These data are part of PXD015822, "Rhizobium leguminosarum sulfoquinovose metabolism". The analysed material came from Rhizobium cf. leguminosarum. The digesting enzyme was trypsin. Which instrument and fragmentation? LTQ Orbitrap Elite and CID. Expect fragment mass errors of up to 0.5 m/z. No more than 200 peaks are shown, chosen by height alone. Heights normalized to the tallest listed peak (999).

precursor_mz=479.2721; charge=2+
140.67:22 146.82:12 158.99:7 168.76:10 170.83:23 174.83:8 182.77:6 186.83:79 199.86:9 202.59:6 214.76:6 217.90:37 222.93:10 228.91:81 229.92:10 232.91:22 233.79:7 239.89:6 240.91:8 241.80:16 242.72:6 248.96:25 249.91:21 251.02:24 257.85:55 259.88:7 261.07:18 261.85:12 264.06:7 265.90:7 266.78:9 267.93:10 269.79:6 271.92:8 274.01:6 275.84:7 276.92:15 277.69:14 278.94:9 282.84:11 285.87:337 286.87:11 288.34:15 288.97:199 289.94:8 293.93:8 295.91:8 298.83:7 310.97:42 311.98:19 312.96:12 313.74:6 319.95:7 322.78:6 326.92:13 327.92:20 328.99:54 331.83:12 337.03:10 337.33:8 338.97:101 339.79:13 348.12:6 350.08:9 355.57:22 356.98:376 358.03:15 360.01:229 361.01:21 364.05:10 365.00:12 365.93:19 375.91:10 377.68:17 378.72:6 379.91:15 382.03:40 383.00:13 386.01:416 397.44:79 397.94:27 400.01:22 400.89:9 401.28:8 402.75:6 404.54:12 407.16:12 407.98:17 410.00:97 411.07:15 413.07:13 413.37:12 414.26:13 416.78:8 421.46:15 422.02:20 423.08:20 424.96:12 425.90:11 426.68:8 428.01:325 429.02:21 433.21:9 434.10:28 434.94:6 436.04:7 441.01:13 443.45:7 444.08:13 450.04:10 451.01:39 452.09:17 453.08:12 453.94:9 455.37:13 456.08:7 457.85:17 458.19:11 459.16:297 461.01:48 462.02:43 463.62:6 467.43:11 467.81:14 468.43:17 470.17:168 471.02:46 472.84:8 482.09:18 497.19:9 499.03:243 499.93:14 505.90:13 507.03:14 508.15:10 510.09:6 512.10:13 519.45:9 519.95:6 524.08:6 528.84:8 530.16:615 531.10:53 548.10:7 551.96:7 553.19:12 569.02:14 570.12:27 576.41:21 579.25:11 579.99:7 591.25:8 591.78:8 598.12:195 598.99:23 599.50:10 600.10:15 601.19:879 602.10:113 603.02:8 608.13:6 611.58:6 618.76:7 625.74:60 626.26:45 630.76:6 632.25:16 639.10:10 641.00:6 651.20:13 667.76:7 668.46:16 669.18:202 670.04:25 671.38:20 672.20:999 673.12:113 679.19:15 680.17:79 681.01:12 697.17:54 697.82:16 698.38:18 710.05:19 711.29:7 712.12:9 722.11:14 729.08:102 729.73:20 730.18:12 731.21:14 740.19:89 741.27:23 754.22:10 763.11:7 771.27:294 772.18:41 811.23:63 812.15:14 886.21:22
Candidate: ADVAAAVAAAK (0.99)
Chemical formula: C41H72N12O14
Monoisotopic mass: 956.5291 Da
Matched intensity: 73%
Bond coverage: 9 of 10
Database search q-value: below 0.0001
Fragment ions: 672.20 y8, 601.19 y7, 530.16 y6, 386.01 y9²⁺, 356.98 b4, 285.87 b3, 428.01 b5, 459.16 y5, 771.27 y9, 499.03 b6, 360.01 y4, 669.18 b8, 288.97 y3, 598.12 b7, 470.17 p-H2O²⁺, 673.12 y8 13C, 602.10 y7 13C, 338.97 b4-H2O, 410.00 b5-H2O, 740.19 b9, 186.83 b2, 811.23 b10, 328.99 a4, 531.10 y6 13C, 772.18 y9 13C, 217.90 y2, 570.12 a7, 670.04 b8 13C, 741.27 b9 13C, 598.99 b7 13C, 400.01 a5, 361.01 y4 13C, 429.02 b5 13C, 358.03 b4 13C, 411.07 b5-H2O 13C, 499.93 b6 13C, 812.15 b10 13C